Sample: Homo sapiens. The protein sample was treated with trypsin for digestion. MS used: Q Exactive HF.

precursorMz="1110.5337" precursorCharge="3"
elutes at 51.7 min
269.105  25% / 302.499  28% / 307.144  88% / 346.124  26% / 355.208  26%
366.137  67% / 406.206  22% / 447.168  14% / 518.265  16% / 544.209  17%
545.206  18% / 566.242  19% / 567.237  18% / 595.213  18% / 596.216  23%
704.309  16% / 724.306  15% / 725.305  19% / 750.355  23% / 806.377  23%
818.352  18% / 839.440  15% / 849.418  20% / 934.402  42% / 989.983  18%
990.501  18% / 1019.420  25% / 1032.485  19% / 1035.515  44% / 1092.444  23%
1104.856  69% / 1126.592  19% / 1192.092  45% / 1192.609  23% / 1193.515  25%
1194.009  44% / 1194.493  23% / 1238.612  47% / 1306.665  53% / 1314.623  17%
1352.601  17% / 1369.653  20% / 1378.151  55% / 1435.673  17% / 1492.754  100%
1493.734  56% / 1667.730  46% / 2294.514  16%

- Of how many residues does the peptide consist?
  31 residues long.

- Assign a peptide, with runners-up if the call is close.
  SEETKENEGFTVTAEGKGQ(deam)GTLSVVTMYHAK
Chance of being right: 95%

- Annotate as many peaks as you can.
  346.124 is b3, 355.208 is y3, 447.168 is b4, 518.265 is y4, 567.237 is b10-H2O 2+, 704.309 is b6, 750.355 is y6, 818.352 is b7, 839.440 is y16 2+, 849.418 is y7, 989.983 is y19 2+, 1035.515 is y9, 1104.856 is prec-NH3 3+, 1192.092 is y23 2+, 1306.665 is y12, 1369.653 is y26-NH3 2+, 1378.151 is y26 2+, 1492.754 is y14

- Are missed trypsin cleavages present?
  2, after K5 and K17.

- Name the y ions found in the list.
  y3, y4, y6, y7, y9, y12, y14, y16, y19, y23 and y26.

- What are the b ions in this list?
  b3, b4, b6 and b7.